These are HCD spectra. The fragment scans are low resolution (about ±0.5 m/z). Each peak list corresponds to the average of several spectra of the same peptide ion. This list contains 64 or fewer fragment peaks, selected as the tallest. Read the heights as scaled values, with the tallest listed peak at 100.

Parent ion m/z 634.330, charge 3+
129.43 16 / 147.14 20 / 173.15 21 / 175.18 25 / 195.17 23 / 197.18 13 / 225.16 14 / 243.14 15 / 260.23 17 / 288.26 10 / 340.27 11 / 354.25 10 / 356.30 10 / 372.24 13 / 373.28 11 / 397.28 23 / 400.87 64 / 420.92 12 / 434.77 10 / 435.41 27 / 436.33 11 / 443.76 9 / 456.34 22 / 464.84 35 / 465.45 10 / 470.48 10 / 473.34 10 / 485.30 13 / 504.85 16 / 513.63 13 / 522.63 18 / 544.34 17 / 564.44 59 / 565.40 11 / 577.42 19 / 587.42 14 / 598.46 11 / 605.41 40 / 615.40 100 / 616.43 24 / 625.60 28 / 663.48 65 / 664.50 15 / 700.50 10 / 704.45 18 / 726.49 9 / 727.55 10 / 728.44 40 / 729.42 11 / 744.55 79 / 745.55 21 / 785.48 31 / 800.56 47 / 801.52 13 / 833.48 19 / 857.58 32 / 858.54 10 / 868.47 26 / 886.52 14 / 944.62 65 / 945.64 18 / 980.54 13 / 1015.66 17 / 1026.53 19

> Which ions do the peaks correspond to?
y1 (147.14); b2 (195.17); y2 (260.23); y3-NH3 (356.30); b9-H2O 2+ (434.77); b9 2+ (443.76); b10-H2O 2+ (470.48); b4 (473.34); b5 (544.34); y11 2+ (587.42); y5-NH3 (598.46); y5 or b6 (615.40); y6-H2O (726.49); b7 (728.44); b7 iso1 (729.42); y6 (744.55); y6 iso1 (745.55); b8 (785.48); y7 (857.58); y7 iso1 (858.54); b9-H2O (868.47); b9 (886.52); y8 (944.62); y8 iso1 (945.64); y9 (1015.66); b11-H2O (1026.53)

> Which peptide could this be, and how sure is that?
GHYDAALGTASIENQILK (near certain)

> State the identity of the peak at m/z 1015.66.
Peak m/z 1015.66 -> y9: the last 9 residues (ASIENQILK), charge 1+.

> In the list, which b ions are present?
b2, b4, b5, b7, b8 and b9.

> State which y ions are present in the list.
y1, y2, y6, y7, y8, y9 and y11.